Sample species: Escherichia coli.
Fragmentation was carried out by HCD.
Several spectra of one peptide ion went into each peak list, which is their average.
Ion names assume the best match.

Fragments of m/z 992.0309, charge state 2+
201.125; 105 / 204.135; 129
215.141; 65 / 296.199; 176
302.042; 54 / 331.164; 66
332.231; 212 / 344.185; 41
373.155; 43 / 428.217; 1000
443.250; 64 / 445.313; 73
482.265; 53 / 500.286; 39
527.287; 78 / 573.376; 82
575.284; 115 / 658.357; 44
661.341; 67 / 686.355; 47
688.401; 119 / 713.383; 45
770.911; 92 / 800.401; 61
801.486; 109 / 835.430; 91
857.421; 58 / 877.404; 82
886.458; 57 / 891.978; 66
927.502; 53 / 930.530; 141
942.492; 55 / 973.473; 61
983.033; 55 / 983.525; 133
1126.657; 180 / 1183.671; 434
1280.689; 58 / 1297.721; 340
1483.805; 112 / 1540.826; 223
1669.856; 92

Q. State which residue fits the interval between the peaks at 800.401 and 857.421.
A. For a gap of 57.020, the match is glycine (G), with residue mass 57.021.

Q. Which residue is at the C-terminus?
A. Lysine [K].

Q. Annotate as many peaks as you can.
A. 201.13 -> b2 | 204.14 -> y2 | 215.14 -> TI internal | 296.20 -> b3-H2O | 332.23 -> y3 | 344.19 -> TIE internal | 373.16 -> EGW internal | 443.25 -> b4 | 445.31 -> y4 | 482.27 -> b5-H2O | 573.38 -> y5 | 658.36 -> a6 | 686.36 -> b6 | 688.40 -> y6 | 770.91 -> y14 2+ | 800.40 -> b7 | 801.49 -> y7 | 835.43 -> y15 2+ | 857.42 -> b8 | 891.98 -> y16 2+ | 930.53 -> y8 | 942.49 -> y17 2+ | 983.03 -> precursor-H2O 2+ | 983.53 -> precursor-NH3 2+ | 1126.66 -> y10 | 1183.67 -> y11 | 1280.69 -> y12-NH3 | 1297.72 -> y12 | 1483.81 -> y13 | 1540.83 -> y14 | 1669.86 -> y15

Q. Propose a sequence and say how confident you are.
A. VTIEGWNGPVEIDQIKGK
Posterior probability: 99%

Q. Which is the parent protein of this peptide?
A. Uracil phosphoribosyltransferase (upp, P0A8F0), residues 52 to 69.

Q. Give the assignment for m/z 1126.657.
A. The peak at m/z 1126.657 is the ion y10, which here means the last 10 residues (PVEIDQIKGK), charge 1+.